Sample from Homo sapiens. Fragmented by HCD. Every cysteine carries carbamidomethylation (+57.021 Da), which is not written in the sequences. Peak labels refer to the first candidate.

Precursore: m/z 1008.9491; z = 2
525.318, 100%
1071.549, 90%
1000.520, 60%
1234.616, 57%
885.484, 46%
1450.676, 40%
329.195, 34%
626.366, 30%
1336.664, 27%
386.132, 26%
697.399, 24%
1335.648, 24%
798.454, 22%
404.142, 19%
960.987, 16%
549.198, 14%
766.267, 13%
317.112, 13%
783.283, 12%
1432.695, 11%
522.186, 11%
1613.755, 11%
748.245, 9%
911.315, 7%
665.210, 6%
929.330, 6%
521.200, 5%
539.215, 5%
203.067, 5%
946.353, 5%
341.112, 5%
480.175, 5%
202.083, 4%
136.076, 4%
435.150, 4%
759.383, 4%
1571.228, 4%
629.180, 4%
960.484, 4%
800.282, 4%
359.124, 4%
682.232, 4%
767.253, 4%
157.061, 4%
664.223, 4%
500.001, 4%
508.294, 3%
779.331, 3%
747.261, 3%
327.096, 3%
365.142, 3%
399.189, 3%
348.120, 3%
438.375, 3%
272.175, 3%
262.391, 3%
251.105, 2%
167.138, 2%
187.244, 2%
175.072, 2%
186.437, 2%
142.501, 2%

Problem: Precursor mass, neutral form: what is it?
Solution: From (m/z − 1.00728) × 2 we get 2015.884 Da.

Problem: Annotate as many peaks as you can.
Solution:
272.175  y2
329.195  y3
525.318  y5
626.366  y6
697.399  y7
798.454  y8
885.484  y9
1000.520  y10
1071.549  y11
1234.616  y12
1335.648  y13
1450.676  y14
1613.755  y15
203.067  b2
317.112  b3
404.142  b4
682.232  b6
783.283  b7
946.353  b8
508.294  y5-NH3
1432.695  y14-H2O
386.132  b4-H2O
549.198  b5-H2O
664.223  b6-H2O
665.210  b6-NH3
766.267  b7-NH3
929.330  b8-NH3
175.072  a2
202.083  internal NS
251.105  internal SY
480.175  internal DNSY
136.076  Y immonium

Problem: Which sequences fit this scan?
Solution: SDNSYDTYAN(deam)STATPVGPR
Posterior probability: 0.99
Alternative assignments: n/a

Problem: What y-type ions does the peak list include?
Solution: y2, y3, y5, y6, y7, y8, y9, y10, y11, y12, y13, y14 and y15.

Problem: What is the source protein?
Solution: Glycerophosphodiester phosphodiesterase domain-containing protein 5 (GDPD5, Q8WTR4), residues 572 to 590.